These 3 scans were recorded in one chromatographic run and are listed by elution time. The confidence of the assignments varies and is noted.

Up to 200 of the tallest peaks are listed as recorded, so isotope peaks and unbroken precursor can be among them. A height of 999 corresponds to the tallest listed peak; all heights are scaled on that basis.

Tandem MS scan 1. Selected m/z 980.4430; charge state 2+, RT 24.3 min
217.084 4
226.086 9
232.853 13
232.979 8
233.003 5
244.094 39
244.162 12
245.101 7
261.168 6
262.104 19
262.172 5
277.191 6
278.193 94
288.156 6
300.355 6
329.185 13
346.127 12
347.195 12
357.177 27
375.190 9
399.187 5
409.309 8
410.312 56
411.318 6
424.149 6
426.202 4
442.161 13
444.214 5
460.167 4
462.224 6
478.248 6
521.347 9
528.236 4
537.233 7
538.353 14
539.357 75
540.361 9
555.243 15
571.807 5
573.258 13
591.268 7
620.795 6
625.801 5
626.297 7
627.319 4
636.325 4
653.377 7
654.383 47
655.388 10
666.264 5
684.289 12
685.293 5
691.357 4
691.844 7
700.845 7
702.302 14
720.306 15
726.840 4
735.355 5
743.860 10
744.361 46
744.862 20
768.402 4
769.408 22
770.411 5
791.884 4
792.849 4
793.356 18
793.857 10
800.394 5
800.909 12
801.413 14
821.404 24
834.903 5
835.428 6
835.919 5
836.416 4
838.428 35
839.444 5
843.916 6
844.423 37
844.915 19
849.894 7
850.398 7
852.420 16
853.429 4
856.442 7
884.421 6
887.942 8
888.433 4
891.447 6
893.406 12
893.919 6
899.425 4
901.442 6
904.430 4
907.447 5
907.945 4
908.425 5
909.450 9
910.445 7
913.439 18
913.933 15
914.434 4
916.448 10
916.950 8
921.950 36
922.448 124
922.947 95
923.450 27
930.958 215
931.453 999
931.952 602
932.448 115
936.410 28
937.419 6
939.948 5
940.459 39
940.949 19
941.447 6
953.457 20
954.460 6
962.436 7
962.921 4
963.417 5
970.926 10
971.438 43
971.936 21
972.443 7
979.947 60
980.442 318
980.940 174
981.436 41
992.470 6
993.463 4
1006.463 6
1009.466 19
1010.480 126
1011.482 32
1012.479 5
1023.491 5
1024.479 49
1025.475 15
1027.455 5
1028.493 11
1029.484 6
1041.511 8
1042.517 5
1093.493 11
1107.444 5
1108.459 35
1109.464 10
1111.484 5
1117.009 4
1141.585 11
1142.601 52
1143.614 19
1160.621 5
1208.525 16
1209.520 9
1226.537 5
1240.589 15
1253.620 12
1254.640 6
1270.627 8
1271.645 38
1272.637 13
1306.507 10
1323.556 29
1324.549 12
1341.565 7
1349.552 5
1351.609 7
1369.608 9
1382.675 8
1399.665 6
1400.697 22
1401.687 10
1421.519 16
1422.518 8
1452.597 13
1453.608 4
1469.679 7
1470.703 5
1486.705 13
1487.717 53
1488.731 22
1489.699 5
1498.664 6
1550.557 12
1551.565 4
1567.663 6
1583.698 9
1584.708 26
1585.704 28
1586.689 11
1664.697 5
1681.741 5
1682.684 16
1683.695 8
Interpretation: SSSISEEK[Label:2H(4)]GDS[Phospho]DDEK[Label:2H(4)]PR[Label:13C(6)]
P(correct): 0.99
Fragment assignments: 217.084 internal SE, 244.094 b3-H2O, 244.162 internal EK[Label:2H(4)]-H2O, 261.168 y2-NH3, 262.104 b3, 262.172 internal EK[Label:2H(4)], 278.193 y2, 288.156 internal SSI, 346.127 internal SEE, 347.195 a4, 357.177 b4-H2O, 375.190 b4, 410.312 y3, 411.318 y3 iso1, 444.214 b5-H2O, 462.224 b5, 478.248 internal SEEK[Label:2H(4)], 521.347 y4-H2O, 539.357 y4, 540.361 y4 iso1, 571.807 y10-H3PO4^2, 573.258 b6-H2O, 591.268 b6, 620.795 y10^2, 636.325 y11-H3PO4^2, 654.383 y5, 655.388 y5 iso1, 700.845 y12-H3PO4^2, 702.302 b7-H2O, 720.306 b7, 744.361 y13-H3PO4^2, 744.862 y13-H3PO4^2 iso1, 769.408 y6, 770.411 y6 iso1, 792.849 b15-H3PO4^2, 793.356 y13^2, 793.857 y13^2 iso1, 800.909 y14-H3PO4^2, 801.413 y14-H3PO4^2 iso1, 838.428 y7-H3PO4, 844.423 y15-H3PO4^2, 849.894 y14^2, 850.398 y14^2 iso1, 852.420 b8, 853.429 b8 iso1, 884.421 y15-H2O^2, 887.942 y16-H3PO4^2, 891.447 b9-H2O, 893.406 y15^2, 909.450 b9, 931.453 parent-H3PO4^2, 931.952 parent-H3PO4^2 iso1, 932.448 parent-H3PO4^2 iso2, 936.410 y7, 937.419 y7 iso1, 953.457 y8-H3PO4, 954.460 y8-H3PO4 iso1, 971.438 parent-H2O^2, 971.936 parent-H2O^2 iso1, 972.443 parent-H2O^2 iso2, 980.442 parent^2, 980.940 parent^2 iso1, 981.436 parent^2 iso2, 1006.463 b10-H2O, 1010.480 y9-H3PO4, 1011.482 y9-H3PO4 iso1, 1012.479 y9-H3PO4 iso2, 1024.479 b10, 1025.475 b10 iso1, 1093.493 b11-H3PO4, 1108.459 y9, 1109.464 y9 iso1, 1142.601 y10-H3PO4, 1143.614 y10-H3PO4 iso1, 1208.525 b12-H3PO4, 1209.520 b12-H3PO4 iso1, 1240.589 y10, 1271.645 y11-H3PO4, 1272.637 y11-H3PO4 iso1, 1306.507 b12, 1323.556 b13-H3PO4, 1324.549 b13-H3PO4 iso1, 1351.609 y11-H2O, 1369.608 y11, 1400.697 y12-H3PO4, 1421.519 b13, 1422.518 b13 iso1, 1452.597 b14-H3PO4, 1453.608 b14-H3PO4 iso1, 1487.717 y13-H3PO4, 1488.731 y13-H3PO4 iso1, 1498.664 y12, 1550.557 b14, 1551.565 b14 iso1, 1567.663 y13-H2O, 1584.708 b15-H3PO4, 1585.704 y13, 1664.697 b15-H2O, 1681.741 b16-H3PO4, 1682.684 b15, 1683.695 b15 iso1

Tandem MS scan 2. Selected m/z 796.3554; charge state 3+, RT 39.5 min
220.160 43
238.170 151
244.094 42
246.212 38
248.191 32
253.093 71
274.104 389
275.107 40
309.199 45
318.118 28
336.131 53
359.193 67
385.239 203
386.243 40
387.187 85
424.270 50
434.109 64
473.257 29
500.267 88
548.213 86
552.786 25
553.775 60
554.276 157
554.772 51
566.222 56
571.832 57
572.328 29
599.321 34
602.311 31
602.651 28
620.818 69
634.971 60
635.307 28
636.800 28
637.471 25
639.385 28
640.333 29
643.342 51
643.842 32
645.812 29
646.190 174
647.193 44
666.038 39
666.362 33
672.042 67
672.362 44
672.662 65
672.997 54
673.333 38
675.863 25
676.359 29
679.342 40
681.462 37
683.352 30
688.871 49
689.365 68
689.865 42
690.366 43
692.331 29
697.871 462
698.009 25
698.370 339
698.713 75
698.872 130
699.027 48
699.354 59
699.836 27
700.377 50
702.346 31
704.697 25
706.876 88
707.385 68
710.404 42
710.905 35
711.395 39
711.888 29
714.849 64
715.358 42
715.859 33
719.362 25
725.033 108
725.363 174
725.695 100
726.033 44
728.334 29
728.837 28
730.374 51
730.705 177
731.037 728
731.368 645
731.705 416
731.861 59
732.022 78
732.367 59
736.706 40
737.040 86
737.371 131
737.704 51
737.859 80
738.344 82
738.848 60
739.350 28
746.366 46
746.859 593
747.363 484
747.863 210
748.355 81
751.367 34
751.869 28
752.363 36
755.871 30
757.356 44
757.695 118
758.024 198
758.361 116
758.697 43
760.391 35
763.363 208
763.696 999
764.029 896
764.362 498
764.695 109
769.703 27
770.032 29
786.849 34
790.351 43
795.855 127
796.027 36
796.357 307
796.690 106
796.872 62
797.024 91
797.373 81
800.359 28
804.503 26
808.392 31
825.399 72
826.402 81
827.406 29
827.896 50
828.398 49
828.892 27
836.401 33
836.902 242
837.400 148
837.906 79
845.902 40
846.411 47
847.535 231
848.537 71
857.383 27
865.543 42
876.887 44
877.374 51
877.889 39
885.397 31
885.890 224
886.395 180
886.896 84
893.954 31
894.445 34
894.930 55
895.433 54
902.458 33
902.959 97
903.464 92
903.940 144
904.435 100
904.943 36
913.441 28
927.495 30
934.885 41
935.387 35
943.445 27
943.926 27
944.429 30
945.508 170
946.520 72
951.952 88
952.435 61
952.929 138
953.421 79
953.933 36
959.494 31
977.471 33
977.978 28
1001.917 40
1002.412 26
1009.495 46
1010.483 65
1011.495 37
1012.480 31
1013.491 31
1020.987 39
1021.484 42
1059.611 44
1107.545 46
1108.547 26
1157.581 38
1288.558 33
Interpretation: SGEIK[Label:2H(4)]GNGS[Phospho]GGSR[Label:13C(6)]ENS[Phospho]TVDFSK[Label:2H(4)]
P(correct): 0.35
Alternative assignments: SGEIK[Label:2H(4)]GNGSGGS[Phospho]R[Label:13C(6)]ENS[Phospho]TVDFSK[Label:2H(4)] (prob. 0.25); SGEIK[Label:2H(4)]GNGS[Phospho]GGS[Phospho]R[Label:13C(6)]ENSTVDFSK[Label:2H(4)] (prob. 0.10); SGEIK[Label:2H(4)]GNGSGGSR[Label:13C(6)]ENS[Phospho]T[Phospho]VDFSK[Label:2H(4)] (prob. 0.10)
The peaks do not settle the modification site.
Fragment assignments, assuming the first: 220.160 y2-H2O, 238.170 y2, 274.104 b3, 275.107 b3 iso1, 359.193 a4, 385.239 y3, 386.243 y3 iso1, 387.187 b4, 500.267 y4, 636.800 y10^2, 672.362 b7-H2O, 683.352 y6-NH3, 700.377 y6, 728.334 y13-H2O^2, 728.837 y13-H2O^2 iso1, 730.374 b8-NH3, 763.696 parent-H3PO4^3, 764.029 parent-H3PO4^3 iso1, 764.362 parent-H3PO4^3 iso2, 764.695 parent-H3PO4^3 iso3, 790.351 parent-H2O^3, 796.357 parent^3, 796.690 parent^3 iso1, 797.024 parent^3 iso2, 800.359 y15-H3PO4^2, 857.383 y16-H3PO4^2, 885.890 y17-H3PO4^2, 886.395 y17-H3PO4^2 iso1, 886.896 y17-H3PO4^2 iso2, 934.885 y17^2, 935.387 y17^2 iso1, 951.952 y18-H3PO4^2, 952.929 b19-H3PO4^2, 1001.917 b19^2, 1002.412 b19^2 iso1, 1012.480 y9-H3PO4, 1013.491 y9-H3PO4 iso1

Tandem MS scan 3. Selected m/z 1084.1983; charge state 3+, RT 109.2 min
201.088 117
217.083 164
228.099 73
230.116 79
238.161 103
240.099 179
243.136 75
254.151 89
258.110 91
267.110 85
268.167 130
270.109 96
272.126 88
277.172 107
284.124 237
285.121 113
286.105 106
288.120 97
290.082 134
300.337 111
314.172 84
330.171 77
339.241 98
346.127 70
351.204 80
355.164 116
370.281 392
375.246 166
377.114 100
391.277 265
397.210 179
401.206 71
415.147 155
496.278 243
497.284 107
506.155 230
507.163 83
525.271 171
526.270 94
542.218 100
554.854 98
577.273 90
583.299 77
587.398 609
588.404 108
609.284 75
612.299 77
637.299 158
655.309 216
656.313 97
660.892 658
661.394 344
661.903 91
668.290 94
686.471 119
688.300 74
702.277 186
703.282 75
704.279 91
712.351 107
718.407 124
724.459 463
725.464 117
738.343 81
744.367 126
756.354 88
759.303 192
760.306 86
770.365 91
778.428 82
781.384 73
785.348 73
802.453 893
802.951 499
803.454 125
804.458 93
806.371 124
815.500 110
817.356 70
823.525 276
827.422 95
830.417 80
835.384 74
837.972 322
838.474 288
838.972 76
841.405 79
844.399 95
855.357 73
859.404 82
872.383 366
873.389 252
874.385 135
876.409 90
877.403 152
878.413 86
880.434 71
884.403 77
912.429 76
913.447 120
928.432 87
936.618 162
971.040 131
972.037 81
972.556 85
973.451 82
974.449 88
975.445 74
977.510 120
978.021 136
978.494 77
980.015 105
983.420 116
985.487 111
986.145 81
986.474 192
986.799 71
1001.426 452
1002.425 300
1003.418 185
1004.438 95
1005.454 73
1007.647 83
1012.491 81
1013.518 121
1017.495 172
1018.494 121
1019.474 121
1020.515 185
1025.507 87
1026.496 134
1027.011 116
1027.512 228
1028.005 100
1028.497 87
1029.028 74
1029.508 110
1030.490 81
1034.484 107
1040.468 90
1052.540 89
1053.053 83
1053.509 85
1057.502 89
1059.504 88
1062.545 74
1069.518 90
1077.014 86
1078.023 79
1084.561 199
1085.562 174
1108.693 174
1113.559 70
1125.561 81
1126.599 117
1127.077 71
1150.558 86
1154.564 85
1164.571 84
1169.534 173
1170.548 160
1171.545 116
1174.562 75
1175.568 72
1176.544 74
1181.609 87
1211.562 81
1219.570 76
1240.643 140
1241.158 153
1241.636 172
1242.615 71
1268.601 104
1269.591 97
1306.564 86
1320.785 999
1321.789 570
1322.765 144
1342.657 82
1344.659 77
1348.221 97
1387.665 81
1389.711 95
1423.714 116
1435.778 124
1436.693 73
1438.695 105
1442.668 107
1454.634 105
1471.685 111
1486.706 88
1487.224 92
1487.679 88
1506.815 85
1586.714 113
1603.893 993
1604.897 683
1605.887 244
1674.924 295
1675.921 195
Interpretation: SSSS[Phospho]QTLTQFDSNIAPADPDTAIVHPVPIR[Label:13C(6)]
P(correct): 0.25
Alternative assignments: S[Phospho]SSSQTLTQFDSNIAPADPDTAIVHPVPIR[Label:13C(6)] (prob. 0.25); SS[Phospho]SSQTLTQFDSNIAPADPDTAIVHPVPIR[Label:13C(6)] (prob. 0.15); SSS[Phospho]SQTLTQFDSNIAPADPDTAIVHPVPIR[Label:13C(6)] (prob. 0.10)
The peaks do not settle the modification site.
Fragment assignments, assuming the first: 270.109 internal DTA-H2O, 284.124 internal PAD, 288.120 internal DTA, 355.164 internal APAD, 391.277 y3, 401.206 internal DTAI, 554.854 y10^2, 587.398 y5, 588.404 y5 iso1, 660.892 y12^2, 661.394 y12^2 iso1, 718.407 y13^2, 724.459 y6, 725.464 y6 iso1, 802.453 y15^2, 802.951 y15^2 iso1, 803.454 y15^2 iso2, 823.525 y7, 837.972 y16^2, 838.474 y16^2 iso1, 838.972 y16^2 iso2, 936.618 y8, 1007.647 y9, 1108.693 y10, 1181.609 y22-NH3^2, 1240.643 y23^2, 1320.785 y12, 1321.789 y12 iso1, 1435.778 y13, 1486.706 y27-NH3^2, 1506.815 y14, 1603.893 y15, 1604.897 y15 iso1, 1605.887 y15 iso2, 1674.924 y16, 1675.921 y16 iso1

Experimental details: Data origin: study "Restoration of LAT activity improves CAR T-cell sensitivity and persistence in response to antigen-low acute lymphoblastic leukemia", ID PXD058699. Derived from Homo sapiens. Experimental condition: strain: Jurkat (CD22BBz CAR clone) co-incubated with NALM6; material: cells; time: 15 min co-incubation; extract: phosphopeptides (TiO2 and Fe-NTA enrichment); fraction: high pH fraction 11. Proteins were proteolysed with trypsin. MS/MS on Q Exactive HF-X, fragmentation by HCD.